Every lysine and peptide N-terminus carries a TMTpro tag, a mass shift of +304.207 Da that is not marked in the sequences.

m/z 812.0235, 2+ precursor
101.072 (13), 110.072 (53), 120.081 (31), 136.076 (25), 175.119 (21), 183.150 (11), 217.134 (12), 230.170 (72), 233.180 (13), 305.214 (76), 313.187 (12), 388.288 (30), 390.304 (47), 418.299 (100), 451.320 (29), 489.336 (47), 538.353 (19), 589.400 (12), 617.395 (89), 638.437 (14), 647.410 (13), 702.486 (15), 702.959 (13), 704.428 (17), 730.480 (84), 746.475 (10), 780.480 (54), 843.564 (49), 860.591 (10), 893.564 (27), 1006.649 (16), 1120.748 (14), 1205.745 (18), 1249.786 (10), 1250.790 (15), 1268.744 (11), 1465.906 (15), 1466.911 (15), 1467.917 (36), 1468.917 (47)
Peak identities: 418.299 -> b1 | 617.395 -> b3 | 730.480 -> b4 | 305.214 -> tag ion | 780.480 -> y4 | 843.564 -> b5 | 390.304 -> a1 | 489.336 -> b2 | 893.564 -> y5 | 1205.745 -> y8 | 1006.649 -> y6 | 702.486 -> a4 | 638.437 -> b6^2 | 101.072 -> imm Q | 702.959 -> b7^2 | 313.187 -> internal-AQL | 589.400 -> a3 | 746.475 -> b8^2
Best hit: LAQLIKESL
Certainty: very strong
Mods: only the fixed ones | Chemical formula: C62[13C]14H133N13[15N]4O20 | Monoisotopic mass: 1622.0264 Da | Precursor error: +3.7 ppm | Matched intensity: 57% | Organism: Mus musculus | Precursor neutral mass: 1622.032 Da | Order not shown by the fragments: none

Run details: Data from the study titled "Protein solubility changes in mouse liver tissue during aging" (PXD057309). Organism of origin: Mus musculus. Sample details: run type: fraction series; material: liver; fraction: 15. Digestion: trypsin. Spectra were acquired by HCD fragmentation; the instrument was Orbitrap Exploris 480.